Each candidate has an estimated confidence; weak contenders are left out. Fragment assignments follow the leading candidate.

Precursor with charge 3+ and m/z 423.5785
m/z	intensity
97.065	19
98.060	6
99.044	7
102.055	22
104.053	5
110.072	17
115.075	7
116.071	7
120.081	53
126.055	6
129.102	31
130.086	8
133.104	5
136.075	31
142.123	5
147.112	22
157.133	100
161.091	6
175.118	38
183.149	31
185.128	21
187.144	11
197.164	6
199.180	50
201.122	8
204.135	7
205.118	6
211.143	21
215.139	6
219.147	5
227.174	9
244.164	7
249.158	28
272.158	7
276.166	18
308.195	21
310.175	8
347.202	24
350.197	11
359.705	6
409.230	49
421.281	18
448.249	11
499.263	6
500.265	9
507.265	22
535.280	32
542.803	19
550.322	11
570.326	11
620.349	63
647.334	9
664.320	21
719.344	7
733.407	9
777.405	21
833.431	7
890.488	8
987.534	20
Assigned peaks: 175.118 is y1 +R, 276.166 is y2 +T, 347.202 is y3 +A, 448.249 is y4 +T, 535.280 is y5 +S, 664.320 is y6 +E, 777.405 is y7 +L, 890.488 is y8 +L, 987.534 is y9 +P, 542.803 is y10²⁺ +P, 185.128 is b2 +AI, 157.133 is a2, 308.195 is IPP internal, 421.281 is IPPL internal, 550.322 is PPLLE internal, 102.055 is Imm-E
Putative peptide: AIPPLLESTATR (99%)
Elemental formula: C56H97N15O18
Share of listed intensity explained: 38%
Backbone bonds with an ion: 10 of 11
Taxon: Saccharomyces cerevisiae
Observed mass: 1267.714 Da

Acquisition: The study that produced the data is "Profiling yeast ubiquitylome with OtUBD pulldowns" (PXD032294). The sample was obtained from Saccharomyces cerevisiae. Conditions of this sample: material: whole cell lysate, affinity pulldown eluate; medium: YPD; time: mid-exponential phase. Proteolysis was carried out with trypsin. The instrument used was Q Exactive.